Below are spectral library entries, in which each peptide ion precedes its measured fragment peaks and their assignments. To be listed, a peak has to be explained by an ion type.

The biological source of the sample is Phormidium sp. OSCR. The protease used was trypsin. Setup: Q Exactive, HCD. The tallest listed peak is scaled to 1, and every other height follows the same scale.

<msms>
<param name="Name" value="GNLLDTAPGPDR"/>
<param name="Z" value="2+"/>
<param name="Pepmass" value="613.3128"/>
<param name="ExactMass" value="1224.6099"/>
<mzs>941.47 828.38 810.37 713.36 541.27 524.25 444.22 285.16 257.16 175.12 172.07 155.04 87.06 86.10</mzs>
<intensities>0.38 0.87 0.11 0.49 1.00 0.08 0.07 0.75 0.18 0.48 0.89 0.17 0.08 0.91</intensities>
<annotation>"y9" "y8" "y8-H2O" "y7" "y5" "y5-NH3" "y4" "b3" "a3" "y1" "b2" "b2-NH3" "imm N" "imm L/I"</annotation>
</msms>
Confidence: almost certain